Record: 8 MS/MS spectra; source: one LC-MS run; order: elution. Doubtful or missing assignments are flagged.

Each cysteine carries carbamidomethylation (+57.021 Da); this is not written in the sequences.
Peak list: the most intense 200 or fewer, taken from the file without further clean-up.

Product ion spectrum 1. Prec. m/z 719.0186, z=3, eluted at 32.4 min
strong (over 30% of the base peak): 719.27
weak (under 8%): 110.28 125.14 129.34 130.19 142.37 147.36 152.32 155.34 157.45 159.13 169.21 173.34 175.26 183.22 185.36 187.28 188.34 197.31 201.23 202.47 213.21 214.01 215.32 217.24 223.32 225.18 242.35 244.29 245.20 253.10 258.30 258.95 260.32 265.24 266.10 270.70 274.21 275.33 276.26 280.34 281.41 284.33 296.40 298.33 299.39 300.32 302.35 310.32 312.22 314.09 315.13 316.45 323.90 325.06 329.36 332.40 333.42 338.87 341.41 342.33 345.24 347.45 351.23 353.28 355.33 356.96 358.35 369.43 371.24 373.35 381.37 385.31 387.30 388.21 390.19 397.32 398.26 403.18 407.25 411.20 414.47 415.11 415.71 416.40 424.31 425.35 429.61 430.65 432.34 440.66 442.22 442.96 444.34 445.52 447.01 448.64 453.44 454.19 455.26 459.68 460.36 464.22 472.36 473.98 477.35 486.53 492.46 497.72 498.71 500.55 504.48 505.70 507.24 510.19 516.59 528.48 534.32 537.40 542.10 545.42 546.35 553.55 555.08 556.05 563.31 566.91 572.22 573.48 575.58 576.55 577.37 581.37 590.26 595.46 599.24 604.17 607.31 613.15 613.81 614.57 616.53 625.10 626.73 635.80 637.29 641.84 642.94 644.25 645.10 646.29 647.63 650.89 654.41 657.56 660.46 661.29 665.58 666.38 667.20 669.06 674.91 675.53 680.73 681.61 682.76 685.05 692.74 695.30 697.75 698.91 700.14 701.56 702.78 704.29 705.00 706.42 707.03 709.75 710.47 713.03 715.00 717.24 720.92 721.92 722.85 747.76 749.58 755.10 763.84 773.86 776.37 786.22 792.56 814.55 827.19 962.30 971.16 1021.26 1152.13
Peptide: LTTVLTTHHHWDHAGGNEK via the M+1 peak (55%) / LTTVLTTHHHWDHAGGN(+0.98)EK (10%)
Peak identities, assuming the first:
- 647.63: y17³⁺
- 298.33: b3-H2O
- 575.58: y6
- 187.28: a2
- 215.32: b2
- 504.48: y5
- 373.35: y3-NH3
- 147.36: y1
- 197.31: b2-H2O
- 129.34: y1-H2O
- 576.55: y6+i
- 110.28: Imm-H
- 258.30: y2-H2O
- 316.45: b3
- 528.48: b5

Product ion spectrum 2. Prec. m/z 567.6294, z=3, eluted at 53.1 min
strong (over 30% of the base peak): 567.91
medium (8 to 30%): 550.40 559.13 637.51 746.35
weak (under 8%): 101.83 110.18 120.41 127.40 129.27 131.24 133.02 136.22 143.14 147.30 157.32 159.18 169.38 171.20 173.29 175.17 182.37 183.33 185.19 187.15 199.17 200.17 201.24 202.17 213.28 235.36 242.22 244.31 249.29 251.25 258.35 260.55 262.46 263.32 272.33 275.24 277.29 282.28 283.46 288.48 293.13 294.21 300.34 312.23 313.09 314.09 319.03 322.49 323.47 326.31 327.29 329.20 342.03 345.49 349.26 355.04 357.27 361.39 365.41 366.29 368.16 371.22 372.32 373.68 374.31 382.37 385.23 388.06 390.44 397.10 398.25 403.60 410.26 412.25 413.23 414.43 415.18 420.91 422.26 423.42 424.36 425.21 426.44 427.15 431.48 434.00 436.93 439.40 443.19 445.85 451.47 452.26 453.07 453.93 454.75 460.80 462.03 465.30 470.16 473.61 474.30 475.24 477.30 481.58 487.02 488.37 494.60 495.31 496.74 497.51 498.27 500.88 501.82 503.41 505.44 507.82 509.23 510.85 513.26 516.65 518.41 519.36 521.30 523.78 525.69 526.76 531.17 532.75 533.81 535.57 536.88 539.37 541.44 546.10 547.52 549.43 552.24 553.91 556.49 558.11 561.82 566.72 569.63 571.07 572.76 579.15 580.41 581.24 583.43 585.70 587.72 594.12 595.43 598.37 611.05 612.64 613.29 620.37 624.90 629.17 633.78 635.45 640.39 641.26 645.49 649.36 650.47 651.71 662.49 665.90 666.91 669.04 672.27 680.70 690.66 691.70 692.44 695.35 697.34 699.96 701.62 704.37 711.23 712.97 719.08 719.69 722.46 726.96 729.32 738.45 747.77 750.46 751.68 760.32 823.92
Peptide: VTVAGLAGK(+43.01)DPVQCSR (65%)
Peak identities:
- 746.35: y6
- 550.40: y4
- 637.51: y11²⁺
- 201.24: b2
- 561.82: prec-H2O³⁺
- 173.29: a2
- 422.26: y3
- 541.44: b6
- 175.17: y1
- 300.34: b3
- 371.22: b4
- 649.36: y5
- 423.42: y3+i

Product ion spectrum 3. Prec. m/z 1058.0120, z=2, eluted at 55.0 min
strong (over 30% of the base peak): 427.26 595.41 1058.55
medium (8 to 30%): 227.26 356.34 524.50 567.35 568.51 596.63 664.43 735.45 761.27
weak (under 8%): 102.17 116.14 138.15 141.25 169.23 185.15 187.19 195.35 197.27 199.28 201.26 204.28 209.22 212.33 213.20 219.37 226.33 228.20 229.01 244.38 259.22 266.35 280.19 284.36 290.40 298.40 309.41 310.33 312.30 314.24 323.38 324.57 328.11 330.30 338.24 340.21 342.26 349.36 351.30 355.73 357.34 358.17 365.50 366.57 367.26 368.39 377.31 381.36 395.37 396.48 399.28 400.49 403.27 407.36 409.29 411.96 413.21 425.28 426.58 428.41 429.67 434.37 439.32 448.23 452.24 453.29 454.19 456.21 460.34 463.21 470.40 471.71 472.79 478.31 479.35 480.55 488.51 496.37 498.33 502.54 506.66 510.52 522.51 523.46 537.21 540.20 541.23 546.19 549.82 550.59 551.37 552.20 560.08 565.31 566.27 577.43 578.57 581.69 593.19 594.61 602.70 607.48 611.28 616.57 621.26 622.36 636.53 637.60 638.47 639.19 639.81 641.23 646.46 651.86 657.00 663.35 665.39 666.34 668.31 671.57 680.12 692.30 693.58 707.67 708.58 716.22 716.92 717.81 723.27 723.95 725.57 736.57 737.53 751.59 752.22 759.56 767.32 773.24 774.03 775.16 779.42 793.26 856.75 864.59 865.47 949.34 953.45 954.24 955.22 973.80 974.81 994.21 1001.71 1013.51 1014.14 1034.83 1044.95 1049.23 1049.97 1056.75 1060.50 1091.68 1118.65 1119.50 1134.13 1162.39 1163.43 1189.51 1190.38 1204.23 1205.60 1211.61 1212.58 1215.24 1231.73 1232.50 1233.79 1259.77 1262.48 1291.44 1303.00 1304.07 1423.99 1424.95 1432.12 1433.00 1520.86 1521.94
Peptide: PAPEEAPPDEEPPKEVLAEA (99%)
Peak identities:
- 595.41: b6
- 524.50: b5
- 761.27: y14²⁺
- 567.35: a6
- 169.23: b2
- 395.37: b4
- 577.43: b6-H2O
- 201.26: y2-H2O
- 692.30: b7
- 141.25: a2
- 1162.39: b11
- 1163.43: b11+i
- 496.37: a5
- 367.26: a4
- 219.37: y2
- 403.27: y4
- 266.35: b3
- 396.48: b4+i
- 1259.77: b12
- 502.54: y5
- 759.56: y7
- 578.57: b6-H2O+i
- 290.40: y3

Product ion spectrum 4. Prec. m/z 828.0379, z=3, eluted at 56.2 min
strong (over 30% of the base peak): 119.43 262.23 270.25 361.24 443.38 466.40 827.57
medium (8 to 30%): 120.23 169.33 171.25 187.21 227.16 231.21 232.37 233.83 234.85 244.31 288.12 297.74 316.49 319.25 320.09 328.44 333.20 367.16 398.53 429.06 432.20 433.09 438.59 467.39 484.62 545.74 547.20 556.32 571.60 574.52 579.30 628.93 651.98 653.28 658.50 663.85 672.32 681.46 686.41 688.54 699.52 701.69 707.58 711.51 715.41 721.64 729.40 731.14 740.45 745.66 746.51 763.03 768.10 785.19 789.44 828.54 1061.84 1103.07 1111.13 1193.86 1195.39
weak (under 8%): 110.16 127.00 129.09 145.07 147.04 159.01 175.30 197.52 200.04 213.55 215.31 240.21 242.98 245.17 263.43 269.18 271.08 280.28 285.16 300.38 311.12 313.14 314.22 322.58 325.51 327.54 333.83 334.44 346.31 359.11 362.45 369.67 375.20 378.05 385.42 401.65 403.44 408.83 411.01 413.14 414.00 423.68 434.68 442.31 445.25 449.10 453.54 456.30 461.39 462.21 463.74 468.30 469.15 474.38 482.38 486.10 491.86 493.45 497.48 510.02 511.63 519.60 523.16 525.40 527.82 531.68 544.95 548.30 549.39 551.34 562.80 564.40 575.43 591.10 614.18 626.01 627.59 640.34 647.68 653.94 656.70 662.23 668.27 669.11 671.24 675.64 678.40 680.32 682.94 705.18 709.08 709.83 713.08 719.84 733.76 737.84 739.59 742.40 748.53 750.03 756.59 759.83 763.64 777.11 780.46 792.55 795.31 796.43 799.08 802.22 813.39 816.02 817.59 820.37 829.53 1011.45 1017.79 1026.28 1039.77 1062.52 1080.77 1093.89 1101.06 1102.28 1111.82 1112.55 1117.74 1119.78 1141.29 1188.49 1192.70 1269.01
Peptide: TCVADESAANCDK(+43.01)SLHTLFGDK (80%)
Peak identities:
- 262.23: y2
- 361.24: b3
- 466.40: y4
- 1061.84: y19²⁺
- 432.20: b4
- 1111.13: y20²⁺ or b20²⁺
- 768.10: b14-H2O²⁺
- 319.25: y3
- 579.30: y5
- 547.20: b5
- 233.83: y4²⁺
- 789.44: y13²⁺
- 333.20: a3
- 467.39: y4+i
- 548.30: b5+i
- 817.59: y7
- 110.16: Imm-H

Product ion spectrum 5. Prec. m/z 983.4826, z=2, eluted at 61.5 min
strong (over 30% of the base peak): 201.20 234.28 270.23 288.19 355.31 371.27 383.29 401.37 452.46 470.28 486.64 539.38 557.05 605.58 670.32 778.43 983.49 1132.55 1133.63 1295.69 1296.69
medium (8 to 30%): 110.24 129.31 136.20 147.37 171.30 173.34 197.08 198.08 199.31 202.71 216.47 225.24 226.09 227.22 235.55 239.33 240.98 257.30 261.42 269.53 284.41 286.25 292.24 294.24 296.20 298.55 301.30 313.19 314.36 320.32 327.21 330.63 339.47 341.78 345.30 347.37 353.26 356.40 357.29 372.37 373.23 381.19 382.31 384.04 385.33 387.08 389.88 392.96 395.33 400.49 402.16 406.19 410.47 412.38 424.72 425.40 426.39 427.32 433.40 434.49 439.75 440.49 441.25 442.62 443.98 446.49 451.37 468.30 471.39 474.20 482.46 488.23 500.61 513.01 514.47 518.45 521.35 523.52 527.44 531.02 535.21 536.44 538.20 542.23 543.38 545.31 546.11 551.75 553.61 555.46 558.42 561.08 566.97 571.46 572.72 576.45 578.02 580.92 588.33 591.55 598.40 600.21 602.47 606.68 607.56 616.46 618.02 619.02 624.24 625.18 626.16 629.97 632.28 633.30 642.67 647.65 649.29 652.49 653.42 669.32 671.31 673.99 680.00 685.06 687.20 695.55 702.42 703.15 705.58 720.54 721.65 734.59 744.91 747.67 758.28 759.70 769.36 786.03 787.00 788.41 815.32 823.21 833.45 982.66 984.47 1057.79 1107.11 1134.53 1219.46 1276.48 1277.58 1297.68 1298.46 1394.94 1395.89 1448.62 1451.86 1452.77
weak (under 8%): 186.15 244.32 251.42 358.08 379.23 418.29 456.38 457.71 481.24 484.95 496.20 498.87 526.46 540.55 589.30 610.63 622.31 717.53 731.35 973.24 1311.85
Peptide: AESLIGVYPEQGDCVISK via the M+1 peak (45%) / AESLIGVYPEQ(+0.98)GDCVISK (45%)
Peak identities, assuming the first:
- 383.29: b4-H2O
- 1295.69: y11
- 401.37: b4
- 1132.55: y10
- 288.19: b3
- 270.23: b3-H2O
- 201.20: b2
- 670.32: b7
- 1133.63: y10+i
- 778.43: y7
- 234.28: y2
- 652.49: b7-H2O
- 571.46: b6
- 543.38: a6
- 347.37: y3
- 136.20: Imm-Y
- 833.45: b8
- 653.42: b7-H2O+i
- 1451.86: y13
- 717.53: y13-H2O²⁺

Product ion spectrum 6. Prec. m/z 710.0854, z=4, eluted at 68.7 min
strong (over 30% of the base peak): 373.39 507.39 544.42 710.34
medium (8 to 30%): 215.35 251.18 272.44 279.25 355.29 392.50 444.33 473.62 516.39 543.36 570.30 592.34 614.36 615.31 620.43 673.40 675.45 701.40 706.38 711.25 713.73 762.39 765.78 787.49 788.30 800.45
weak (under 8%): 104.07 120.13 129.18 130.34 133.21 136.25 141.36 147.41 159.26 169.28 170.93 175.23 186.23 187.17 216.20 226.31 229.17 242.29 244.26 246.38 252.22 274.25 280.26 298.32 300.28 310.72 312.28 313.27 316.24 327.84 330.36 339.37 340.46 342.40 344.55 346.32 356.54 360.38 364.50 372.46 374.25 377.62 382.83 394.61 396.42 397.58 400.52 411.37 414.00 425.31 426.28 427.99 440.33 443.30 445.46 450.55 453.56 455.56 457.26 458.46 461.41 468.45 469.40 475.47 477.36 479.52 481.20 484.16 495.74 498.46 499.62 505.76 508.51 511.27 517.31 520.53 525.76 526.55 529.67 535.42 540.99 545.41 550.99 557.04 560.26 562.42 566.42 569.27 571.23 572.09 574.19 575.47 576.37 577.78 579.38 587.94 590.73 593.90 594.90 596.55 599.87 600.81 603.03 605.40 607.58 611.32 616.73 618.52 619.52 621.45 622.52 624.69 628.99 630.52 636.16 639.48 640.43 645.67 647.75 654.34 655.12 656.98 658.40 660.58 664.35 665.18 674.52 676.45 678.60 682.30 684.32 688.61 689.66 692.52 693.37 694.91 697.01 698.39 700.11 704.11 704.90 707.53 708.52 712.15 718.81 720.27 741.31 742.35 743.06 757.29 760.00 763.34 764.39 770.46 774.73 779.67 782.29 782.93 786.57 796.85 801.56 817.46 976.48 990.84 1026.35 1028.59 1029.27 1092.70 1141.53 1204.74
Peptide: PAWLWGAEMGANEHGVCIANEAINAR (90%)
Peak identities:
- 544.42: y5
- 473.62: y4
- 787.49: y7
- 355.29: b3
- 673.40: y6
- 360.38: y3
- 545.41: y5+i
- 1028.59: y19²⁺
- 468.45: b4
- 159.26: Imm-W
- 990.84: b18²⁺
- 229.17: y2-NH3
- 770.46: y7-NH3
- 1092.70: y21²⁺
- 169.28: b2
- 175.23: y1
- 654.34: b5
- 246.38: y2
- 104.07: Imm-M

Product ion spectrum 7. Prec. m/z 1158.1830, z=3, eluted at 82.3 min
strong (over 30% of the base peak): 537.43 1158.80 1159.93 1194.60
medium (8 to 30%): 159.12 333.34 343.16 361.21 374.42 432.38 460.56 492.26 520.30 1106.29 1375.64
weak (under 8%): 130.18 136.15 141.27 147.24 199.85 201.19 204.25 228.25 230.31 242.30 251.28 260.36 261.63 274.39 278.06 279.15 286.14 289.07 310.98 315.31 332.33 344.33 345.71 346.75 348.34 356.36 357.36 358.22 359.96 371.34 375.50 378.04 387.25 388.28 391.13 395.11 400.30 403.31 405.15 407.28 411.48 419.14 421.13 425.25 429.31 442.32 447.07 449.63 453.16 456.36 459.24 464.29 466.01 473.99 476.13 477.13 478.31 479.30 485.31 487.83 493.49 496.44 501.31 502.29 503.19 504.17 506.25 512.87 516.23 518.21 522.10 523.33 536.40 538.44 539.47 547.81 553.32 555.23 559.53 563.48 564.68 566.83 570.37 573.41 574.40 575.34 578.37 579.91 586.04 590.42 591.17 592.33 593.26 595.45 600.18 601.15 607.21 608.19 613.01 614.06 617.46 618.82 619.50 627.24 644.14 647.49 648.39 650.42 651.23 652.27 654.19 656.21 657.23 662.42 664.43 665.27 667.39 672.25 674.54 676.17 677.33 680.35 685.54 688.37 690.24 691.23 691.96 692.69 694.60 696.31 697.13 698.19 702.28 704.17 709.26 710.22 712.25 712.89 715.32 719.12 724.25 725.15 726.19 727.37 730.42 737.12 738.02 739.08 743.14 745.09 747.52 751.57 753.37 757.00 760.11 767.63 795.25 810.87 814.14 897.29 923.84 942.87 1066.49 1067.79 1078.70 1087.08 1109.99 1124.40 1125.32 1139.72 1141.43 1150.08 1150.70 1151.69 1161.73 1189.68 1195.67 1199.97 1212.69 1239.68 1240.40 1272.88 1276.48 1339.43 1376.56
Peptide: SSWVMTCAYAPSGNYVACGGLDN(+0.98)ICSIYNLK (70%) / SSWVMTCAYAPSGN(+0.98)YVACGGLDNICSIYNLK (15%)
Peak identities, assuming the first:
- 537.43: y4
- 460.56: b4
- 520.30: y4-NH3
- 374.42: y3
- 159.12: Imm-W
- 361.21: b3
- 343.16: b3-H2O
- 333.34: a3
- 357.36: y3-NH3
- 260.36: y2
- 147.24: y1
- 538.44: y4+i
- 573.41: b5-H2O
- 375.50: y3+i
- 136.15: Imm-Y
- 650.42: y5
- 356.36: y3-H2O

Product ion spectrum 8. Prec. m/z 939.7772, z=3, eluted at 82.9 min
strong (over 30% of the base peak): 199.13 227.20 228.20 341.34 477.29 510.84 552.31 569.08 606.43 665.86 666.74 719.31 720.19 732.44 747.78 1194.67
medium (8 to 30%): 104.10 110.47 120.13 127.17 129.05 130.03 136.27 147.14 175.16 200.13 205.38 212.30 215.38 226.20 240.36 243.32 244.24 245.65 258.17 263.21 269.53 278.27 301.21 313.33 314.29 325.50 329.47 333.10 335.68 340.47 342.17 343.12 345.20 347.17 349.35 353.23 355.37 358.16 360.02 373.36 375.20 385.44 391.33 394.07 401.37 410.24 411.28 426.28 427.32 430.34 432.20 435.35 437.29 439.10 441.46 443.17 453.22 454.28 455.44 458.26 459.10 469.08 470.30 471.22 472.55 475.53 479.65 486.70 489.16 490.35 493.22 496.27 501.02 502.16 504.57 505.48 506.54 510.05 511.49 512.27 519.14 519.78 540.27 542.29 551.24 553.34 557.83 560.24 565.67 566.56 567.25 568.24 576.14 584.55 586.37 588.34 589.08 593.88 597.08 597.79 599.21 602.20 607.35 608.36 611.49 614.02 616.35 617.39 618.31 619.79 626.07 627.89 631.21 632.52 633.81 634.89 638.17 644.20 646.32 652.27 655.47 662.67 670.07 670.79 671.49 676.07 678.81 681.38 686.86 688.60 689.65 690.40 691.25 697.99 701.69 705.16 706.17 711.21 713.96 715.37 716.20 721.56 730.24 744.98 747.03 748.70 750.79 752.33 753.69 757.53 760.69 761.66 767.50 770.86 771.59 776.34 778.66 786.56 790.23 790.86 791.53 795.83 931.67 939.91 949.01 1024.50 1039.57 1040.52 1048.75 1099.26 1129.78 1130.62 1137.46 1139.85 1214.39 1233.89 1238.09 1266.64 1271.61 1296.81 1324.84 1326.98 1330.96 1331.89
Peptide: ILLDNYCFPENLMGM(+15.99)QAAIEQAMK via the M+1 peak (65%) / ILLDNYCFPENLMGM(+15.99)Q(+0.98)AAIEQAMK (20%) / ILLDNYCFPENLM(+15.99)GMQAAIEQAMK via the M+1 peak (10%)
Peak identities, assuming the first:
- 606.43: y5
- 227.20: b2
- 199.13: a2
- 719.31: y6 or y13²⁺
- 477.29: y4
- 732.44: b6
- 552.31: b5-NH3
- 278.27: y2
- 147.14: y1
- 349.35: y3
- 120.13: Imm-F
- 1039.57: b8
- 747.03: b12²⁺
- 607.35: y5+i
- 104.10: Imm-M
- 1040.52: b8+i

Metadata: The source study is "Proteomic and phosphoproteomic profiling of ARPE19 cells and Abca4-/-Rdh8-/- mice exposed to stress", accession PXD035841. The study's record names Homo sapiens and Mus musculus. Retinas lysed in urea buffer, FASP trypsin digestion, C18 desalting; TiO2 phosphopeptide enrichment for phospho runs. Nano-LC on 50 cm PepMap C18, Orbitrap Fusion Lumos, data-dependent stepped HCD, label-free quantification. Conditions of this sample: genotype: Abca4-/-Rdh8-/- double knockout; material: retina. Peptides were produced with trypsin as the protease. Instrument: Orbitrap Fusion Lumos (fragmentation by HCD). Fragment masses are of low resolution, good to about 0.5 m/z.